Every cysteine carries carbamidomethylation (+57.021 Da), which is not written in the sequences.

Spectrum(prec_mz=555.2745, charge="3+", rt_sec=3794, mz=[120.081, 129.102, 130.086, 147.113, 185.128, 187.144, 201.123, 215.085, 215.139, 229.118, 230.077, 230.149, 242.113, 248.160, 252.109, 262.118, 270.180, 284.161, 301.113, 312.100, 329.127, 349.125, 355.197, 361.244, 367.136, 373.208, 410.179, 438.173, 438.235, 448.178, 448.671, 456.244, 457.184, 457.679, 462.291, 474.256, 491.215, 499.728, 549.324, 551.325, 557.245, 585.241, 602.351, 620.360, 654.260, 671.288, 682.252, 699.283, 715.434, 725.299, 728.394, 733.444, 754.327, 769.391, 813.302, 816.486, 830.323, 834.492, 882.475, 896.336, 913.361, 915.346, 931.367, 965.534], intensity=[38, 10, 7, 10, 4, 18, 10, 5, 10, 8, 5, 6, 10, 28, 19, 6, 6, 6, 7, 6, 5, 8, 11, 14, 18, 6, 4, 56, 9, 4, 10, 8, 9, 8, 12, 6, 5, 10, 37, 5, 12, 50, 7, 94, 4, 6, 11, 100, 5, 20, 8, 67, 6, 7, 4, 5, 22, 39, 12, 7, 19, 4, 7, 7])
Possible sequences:
#1 HNDAFNMTLASTLTK (firm, 99%)
Modifications: none
Molecular formula: C71H114N20O24S
Precursor error: -1.1 ppm
Intensity explained: 81%
Cleavages seen: 13 of 14
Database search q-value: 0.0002
Protein's organism: Segatella baroniae
Stretches of unproven order: H1-N2
Peaks accounted for: 120.08 imm(F) | 129.10 y1-H2O | 130.09 y1-NH3 | 147.11 y1 | 185.13 internal LA | 187.14 internal TL-CO | 215.14 internal TL | 230.08 internal ND | 230.15 y2-H2O | 248.16 y2 | 252.11 b2 | 262.12 internal FN | 301.11 internal NDA | 349.13 b3-H2O | 361.24 y3 | 367.14 b3 | 373.21 internal TLAS | 410.18 a4 | 438.17 b4 | 448.18 internal NDAF | 457.18 b8-H2O²⁺ | 457.68 b8-NH3²⁺ | 462.29 y4 | 549.32 y5 | 557.25 a5 | 585.24 b5 | 602.35 y6-H2O | 620.36 y6 | 671.29 a6 | 682.25 b6-NH3 | 699.28 b6 | 715.43 y7-H2O | 733.44 y7 | 813.30 b7-NH3 | 816.49 y8-H2O | 830.32 b7 | 834.49 y8 | 913.36 b8-H2O | 931.37 b8 | 965.53 y9

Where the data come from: Organism of origin: Segatella baroniae B14. Protein cleavage by trypsin. Peptides were fragmented with HCD and the spectra were recorded on Q Exactive HF.